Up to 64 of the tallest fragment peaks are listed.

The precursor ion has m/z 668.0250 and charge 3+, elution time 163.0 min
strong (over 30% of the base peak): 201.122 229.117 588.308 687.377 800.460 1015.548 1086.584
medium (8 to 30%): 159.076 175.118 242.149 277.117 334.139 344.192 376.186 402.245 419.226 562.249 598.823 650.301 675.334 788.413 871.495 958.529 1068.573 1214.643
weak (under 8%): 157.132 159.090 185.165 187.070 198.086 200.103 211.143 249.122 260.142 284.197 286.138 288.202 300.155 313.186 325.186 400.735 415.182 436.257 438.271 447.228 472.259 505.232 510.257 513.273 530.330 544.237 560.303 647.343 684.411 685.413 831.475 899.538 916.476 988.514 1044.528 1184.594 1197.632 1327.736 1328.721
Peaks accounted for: {"159.08": "internal SA", "175.12": "y1", "187.07": "internal EG", "200.10": "internal QA", "201.12": "a2", "229.12": "b2", "242.15": "internal LQ", "249.12": "internal FE-CO", "277.12": "internal FE", "284.20": "internal GIL", "286.14": "internal VE(cam)", "288.20": "y2", "300.16": "internal EGI", "313.19": "internal LQA", "334.14": "internal FEG", "344.19": "y5++", "376.19": "b3", "400.74": "y6++", "402.25": "y3", "436.26": "y7++", "505.23": "b4", "544.24": "b5-H2O", "562.25": "b5", "588.31": "y4", "598.82": "y11-H2O++", "675.33": "b6", "687.38": "y5", "788.41": "b7", "800.46": "y6", "871.50": "y7", "916.48": "b8", "958.53": "y8", "1015.55": "y9", "1044.53": "b10", "1068.57": "y10-H2O", "1086.58": "y10", "1184.59": "b12-H2O", "1197.63": "y11-NH3", "1214.64": "y11", "1327.74": "y12"}
Candidate peptides: {"DLFEGILQAGSAIVE(cam)NLR": "fairly high, 90%"}
Molecular formula: C88H144N24O29; Intensity explained: 84%; Neutral mass: 2001.053 Da; Order not fixed by the main ion series: D1-L2

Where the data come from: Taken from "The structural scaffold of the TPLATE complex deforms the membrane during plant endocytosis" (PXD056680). Biological source: Arabidopsis thaliana. Purified TPLATE complex crosslinked with DSSO in solution, reduced, alkylated, Trypsin/LysC digested; nanoLC on 50 cm μPAC C18 column, Orbitrap Fusion Lumos data-dependent acquisition with stepped HCD. Digestion: trypsin.